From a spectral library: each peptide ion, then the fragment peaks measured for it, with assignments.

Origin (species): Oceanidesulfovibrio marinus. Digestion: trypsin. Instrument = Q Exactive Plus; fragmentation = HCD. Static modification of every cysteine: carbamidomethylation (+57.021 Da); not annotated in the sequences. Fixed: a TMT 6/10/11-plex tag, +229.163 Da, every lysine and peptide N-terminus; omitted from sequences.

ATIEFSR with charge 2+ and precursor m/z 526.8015
102.06/106 imm. E
110.07/123
120.08/272 imm. F
136.08/124
158.09/156 y1-NH3
173.13/302
175.12/659 y1
183.11/164
201.12/250
230.17/999 intact tag
245.12/107 y2-NH3
247.20/96
248.18/191
268.16/267
284.12/162
296.16/176
301.21/280 b1
361.21/177
365.18/490
376.27/407
383.19/227
402.26/93 b2
409.22/114 y3
414.29/182
427.19/109
444.22/995
495.31/351
499.31/293
505.32/362
517.79/123 p-H2O++
541.24/124
558.26/773
576.26/236
604.39/167
644.38/292 b4
671.35/262
691.40/217
758.38/475
859.38/175
894.46/192
How sure: very likely

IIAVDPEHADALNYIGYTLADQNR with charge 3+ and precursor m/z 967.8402
110.07/416 imm. H
175.12/70 y1
230.17/137 intact tag
343.25/184 b1
364.16/77 int PEH
376.27/99
417.22/301 y3
456.34/93 b2
527.38/80 b3
532.25/65 y4
538.82/73
550.22/112 int PEHAD
552.82/282 b8++
588.33/197 b9++
603.29/105 y5
621.26/85 int PEHADA
626.44/100 b4
645.85/646 b10++
681.37/661 b11++
716.37/79 y6
737.91/200 b12++
741.47/999 b5
780.93/58
794.93/394 b13++
817.41/133 y7
862.46/100
876.46/329 b14++
908.47/77
933.00/76 b15++
962.16/82 p-NH3+++
980.47/90 y8
1021.56/66
1037.50/538 y9
1081.02/102 y19++
1150.58/262 y10
1305.70/59
1313.65/147 y11
1427.69/223 y12
1540.77/93 y13
1611.81/64 y14
How sure: near certain

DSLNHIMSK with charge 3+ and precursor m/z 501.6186
110.07/999 imm. H
175.12/81
223.15/41 y2-H2O++
229.15/90
230.17/495 intact tag
248.18/58
255.14/64
314.20/81
315.26/53
317.20/74 a1
343.25/103
349.24/57
376.20/77
376.27/193 y1
377.24/195
384.71/250
390.20/100 b5-NH3++
398.71/543 b5++
432.23/37 b2
441.26/44
455.25/57 b6++
456.34/38
463.31/313 y2
495.94/35 p-NH3+++
530.35/48
545.31/73 b3
546.35/46
594.35/785 y3
621.31/86
627.40/266
631.36/43 a4
659.36/645 b4
659.43/87
707.43/162 y4
730.31/37
779.39/67 b5-NH3
796.41/105 b5
843.55/57
844.55/60
847.56/36
How sure: near certain

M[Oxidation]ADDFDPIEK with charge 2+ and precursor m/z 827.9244
102.06/42 imm. E
175.12/61
187.07/85
212.10/79
230.17/199 intact tag
248.18/63
364.73/71
372.13/59
376.27/192 y1
400.25/36
447.31/35
499.27/64 b3-CH4SO
505.32/46 y2
558.34/48
563.27/43 b3
614.30/67 b4-CH4SO
671.43/37
698.80/27
715.45/345 y4
728.45/74
795.42/129
795.92/999 p-CH4SO++
799.49/63
810.47/47
818.91/46 p-H2O++
856.51/58
861.39/48
876.39/178 b6-CH4SO
925.39/45
940.39/88 b6
977.55/36 y6
985.55/180
1039.59/32
1084.62/64
1085.62/67
1092.58/36 y7
1331.58/56
1332.58/62
1395.58/31
1396.58/36
How sure: near certain